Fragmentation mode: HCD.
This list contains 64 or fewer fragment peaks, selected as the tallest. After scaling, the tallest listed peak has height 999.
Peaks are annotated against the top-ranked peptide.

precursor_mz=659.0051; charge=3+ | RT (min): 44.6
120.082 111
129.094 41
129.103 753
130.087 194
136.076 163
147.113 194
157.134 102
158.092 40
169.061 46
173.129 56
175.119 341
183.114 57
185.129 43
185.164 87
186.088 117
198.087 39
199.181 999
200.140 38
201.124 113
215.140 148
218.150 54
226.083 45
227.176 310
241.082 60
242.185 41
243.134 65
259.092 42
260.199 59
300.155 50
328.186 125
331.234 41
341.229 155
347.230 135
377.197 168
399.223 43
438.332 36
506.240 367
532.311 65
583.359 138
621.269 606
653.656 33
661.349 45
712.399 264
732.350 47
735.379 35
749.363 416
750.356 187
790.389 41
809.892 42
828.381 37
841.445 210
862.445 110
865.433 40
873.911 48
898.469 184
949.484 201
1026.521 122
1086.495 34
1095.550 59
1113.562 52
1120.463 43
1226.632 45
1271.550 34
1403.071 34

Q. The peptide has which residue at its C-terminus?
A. Arginine, i.e. R.

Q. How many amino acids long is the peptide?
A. 17 residues in total.

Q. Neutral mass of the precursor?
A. (m/z − 1.00728) × 3 = 1973.993 Da.

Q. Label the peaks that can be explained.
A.
- y1 +R, 175.119
- y3 +MA, 377.197
- y4 +E, 506.240
- y5 +D, 621.269
- y6 +K, 749.363
- y7 +L, 862.445
- y8 +S, 949.484
- b2 +LA, 185.129
- b3 +R, 341.229
- b5 +LE, 583.359
- b6 +E, 712.399
- b7 +E, 841.445
- b8 +G, 898.469
- b9 +Q, 1026.521
- b10 +S, 1113.562
- b11 +L, 1226.632
- b13^2 +KD, 735.379
- b15^2 +EM, 865.433
- y1-NH3, 158.092
- b10-H2O, 1095.550
- a2, 157.134
- internal SL-CO, 173.129
- internal SL-H2O, 183.114
- internal GQ, 186.088
- internal SL, 201.124
- internal LE-CO, 215.140
- internal EE-H2O, 241.082
- internal LK, 242.185
- internal LE, 243.134
- internal EE, 259.092

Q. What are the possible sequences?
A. LARLEEEGQSLKDEMAR
Estimated confidence: almost certain, 99%
Runners-up: none

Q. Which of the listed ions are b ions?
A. b2, b3, b5, b6, b7, b8, b9, b10, b11, b13 and b15.